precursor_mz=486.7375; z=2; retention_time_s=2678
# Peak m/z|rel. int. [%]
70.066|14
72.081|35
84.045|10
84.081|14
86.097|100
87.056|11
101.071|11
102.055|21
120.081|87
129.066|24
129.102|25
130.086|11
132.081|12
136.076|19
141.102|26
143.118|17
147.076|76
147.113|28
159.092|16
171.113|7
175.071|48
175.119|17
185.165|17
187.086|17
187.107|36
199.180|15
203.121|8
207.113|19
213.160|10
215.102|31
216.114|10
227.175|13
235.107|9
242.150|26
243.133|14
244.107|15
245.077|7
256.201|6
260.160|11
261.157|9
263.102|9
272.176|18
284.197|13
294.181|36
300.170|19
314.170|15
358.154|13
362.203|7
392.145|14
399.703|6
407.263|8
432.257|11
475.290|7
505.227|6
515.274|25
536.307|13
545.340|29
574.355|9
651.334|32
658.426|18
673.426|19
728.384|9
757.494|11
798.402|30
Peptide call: SSFDEIFK, high
Modified residues: none
Molecular formula: C45H65N9O15
Calculated monoisotopic mass: 971.4600 Da
Mass error: +0.4 ppm
Share of listed intensity explained: 44%
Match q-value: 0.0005
Protein match: Ras-like protein 2 (PSYICH_LOCUS14347, A0A9P0GMQ0)
Species: Psylliodes chrysocephalus
Observed mass: 971.460 Da
Stretches of unproven order: none
Fragment assignments:
- Imm-E-H2O, 84.045
- Imm-K-NH3, 84.081
- Imm-L/I, 86.097
- Imm-E, 102.055
- Imm-F, 120.081
- y1-H2O, 129.102
- y1-NH3, 130.086
- a2, 147.076
- y1, 147.113
- b2, 175.071
- y2, 294.181
- FDE internal, 392.145
- y6(2+), 399.703
- y3, 407.263
- FDEI internal, 505.227
- y4, 536.307
- y5, 651.334
- y6, 798.402
Probably co-isolated: DVVIISAVR, 2+, precursor 486.30. Ions: y1 175.119, b2 215.102, b3 314.170, y4 432.257, y5 545.340, y6 658.426, y7 757.494

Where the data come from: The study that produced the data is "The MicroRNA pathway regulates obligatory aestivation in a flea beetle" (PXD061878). Species sampled: Psylliodes chrysocephalus. Sample conditions: material: whole body, adult females (pool of 4). Digestion enzyme: trypsin. How were the spectra acquired? On Q Exactive, using HCD.